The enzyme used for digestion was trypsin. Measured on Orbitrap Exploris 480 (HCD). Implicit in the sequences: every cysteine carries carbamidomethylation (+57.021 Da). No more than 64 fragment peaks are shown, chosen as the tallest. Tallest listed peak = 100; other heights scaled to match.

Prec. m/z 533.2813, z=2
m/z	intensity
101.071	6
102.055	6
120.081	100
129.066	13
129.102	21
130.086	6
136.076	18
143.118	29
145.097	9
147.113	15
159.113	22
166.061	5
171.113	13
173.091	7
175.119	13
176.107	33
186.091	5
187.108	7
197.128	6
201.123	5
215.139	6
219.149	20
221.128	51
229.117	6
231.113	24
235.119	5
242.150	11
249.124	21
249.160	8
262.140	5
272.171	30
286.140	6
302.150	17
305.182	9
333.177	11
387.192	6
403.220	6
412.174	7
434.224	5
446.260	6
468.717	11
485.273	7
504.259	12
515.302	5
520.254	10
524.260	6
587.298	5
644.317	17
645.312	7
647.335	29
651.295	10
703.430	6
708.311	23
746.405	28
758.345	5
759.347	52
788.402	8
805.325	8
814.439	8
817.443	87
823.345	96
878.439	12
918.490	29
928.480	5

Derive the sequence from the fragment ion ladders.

Neutral precursor mass: 1064.548 Da, from m/z 533.2813 at charge 2+.

y series, C-terminal residue first, counted from water plus a proton (19.018):
y1 147.113: +128.095 = K
y2 262.140: +115.027 = D
y3 333.177: +71.037 = A
y4 446.260: +113.083 = L/I
y6 647.335: +201.075 = a gap consistent with N + S
y7 746.405: +99.070 = V
y8 817.443: +71.038 = A
y9 918.490: +101.047 = T
From the final y ion to the whole peptide (MH+): 147.07 = F

Reading, N- to C-terminus: FTAV<201.075>LADK (unresolved stretches are given as masses). I and L are not distinguished.

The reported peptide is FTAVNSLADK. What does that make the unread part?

NS weighs 201.075, for the gap of 201.075.
Peptide mass: 1064.550 Da (calculated).

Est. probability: 0.99
Fragment matches: [(147.113, "y1"), (262.140, "y2"), (333.177, "y3"), (446.260, "y4"), (647.335, "y6"), (746.405, "y7"), (817.443, "y8"), (918.490, "y9"), (249.124, "b2"), (129.102, "y1-18"), (130.086, "y1-17"), (231.113, "b2-18"), (302.150, "b3-18"), (221.128, "a2"), (120.081, "imm. F")]
Probable second peptide in the scan: AGLNGM[+15.9949]TMPR [z=2] - b2 129.066, y1 175.119, b3 242.150, y2 272.171, y4 504.259, y5 651.295, y6 708.311